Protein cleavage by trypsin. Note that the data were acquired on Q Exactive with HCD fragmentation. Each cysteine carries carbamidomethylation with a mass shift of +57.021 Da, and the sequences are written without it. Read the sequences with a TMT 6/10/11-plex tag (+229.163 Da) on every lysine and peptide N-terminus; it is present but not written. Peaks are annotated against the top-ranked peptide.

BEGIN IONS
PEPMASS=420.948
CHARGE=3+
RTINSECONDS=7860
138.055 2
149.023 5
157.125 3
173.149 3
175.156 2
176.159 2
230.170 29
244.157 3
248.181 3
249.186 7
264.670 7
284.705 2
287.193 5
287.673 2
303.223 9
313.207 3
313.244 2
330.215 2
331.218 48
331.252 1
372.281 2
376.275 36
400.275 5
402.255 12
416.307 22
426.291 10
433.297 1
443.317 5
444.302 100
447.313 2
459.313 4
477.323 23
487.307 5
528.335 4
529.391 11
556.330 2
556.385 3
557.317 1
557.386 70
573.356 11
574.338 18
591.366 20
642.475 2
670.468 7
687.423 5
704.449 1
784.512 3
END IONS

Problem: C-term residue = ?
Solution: Lysine (K).

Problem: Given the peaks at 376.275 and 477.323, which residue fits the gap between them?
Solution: A difference of 101.048 is observed; it matches threonine (T), residue mass 101.048.

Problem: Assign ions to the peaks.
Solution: 376.275: y1; 477.323: y2; 591.366: y3; 704.449: y4; 331.218: b1; 444.302: b2; 557.386: b3; 670.468: b4; 784.512: b5; 459.313: y2-H2O; 573.356: y3-H2O; 574.338: y3-NH3; 287.673: y3-NH3^2; 687.423: y4-NH3; 426.291: b2-H2O; 303.223: a1; 416.307: a2; 529.391: a3; 642.475: a4; 230.170: whole tag

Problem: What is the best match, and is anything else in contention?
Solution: TILLNTK (99%)

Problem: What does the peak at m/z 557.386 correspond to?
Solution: m/z 557.386 is b3: the first 3 residues (TIL), charge 1+.

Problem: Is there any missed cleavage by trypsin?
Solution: None present.

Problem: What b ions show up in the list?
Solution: b1, b2, b3, b4 and b5.